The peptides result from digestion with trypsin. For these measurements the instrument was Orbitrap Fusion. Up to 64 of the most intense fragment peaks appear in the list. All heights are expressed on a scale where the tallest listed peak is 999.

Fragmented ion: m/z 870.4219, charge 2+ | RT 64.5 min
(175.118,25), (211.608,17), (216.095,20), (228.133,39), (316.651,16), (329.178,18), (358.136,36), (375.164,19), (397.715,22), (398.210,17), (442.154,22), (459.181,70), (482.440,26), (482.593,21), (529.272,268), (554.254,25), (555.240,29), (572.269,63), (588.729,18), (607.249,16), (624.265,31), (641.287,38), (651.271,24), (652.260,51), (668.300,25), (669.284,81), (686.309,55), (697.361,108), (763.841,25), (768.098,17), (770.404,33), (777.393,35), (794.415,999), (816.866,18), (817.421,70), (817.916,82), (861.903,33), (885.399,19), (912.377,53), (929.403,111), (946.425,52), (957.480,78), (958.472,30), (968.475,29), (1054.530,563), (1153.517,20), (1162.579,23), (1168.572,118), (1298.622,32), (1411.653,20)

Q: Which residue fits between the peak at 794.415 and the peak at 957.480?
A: The observed gap, 163.065, agrees with the residue mass of tyrosine (Y), 163.063.

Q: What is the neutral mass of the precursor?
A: The expression (m/z − 1.00728) × 2 evaluates to 1738.829 Da.

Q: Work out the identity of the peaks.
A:
- y1 +R, 175.118
- y5, 529.272
- y7 +PA, 697.361
- y8 +P, 794.415
- y8++, 397.715
- y9 +Y, 957.480
- y10 +P, 1054.530
- y11 +N, 1168.572
- y13 +NE, 1411.653
- b2 +LN, 228.133
- b3 +T, 329.178
- b5 +NE, 572.269
- b6 +N, 686.309
- b8 +PY, 946.425
- y8-NH3, 777.393
- b5-H2O, 554.254
- b5-NH3, 555.240
- b6-H2O, 668.300
- b6-NH3, 669.284
- b8-NH3, 929.403
- p-NH3++, 861.903
- int(NEN), 358.136
- int(NPY), 375.164
- int(NTNE), 459.181

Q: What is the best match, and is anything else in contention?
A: LNTNENPYPPAPGAER [99%]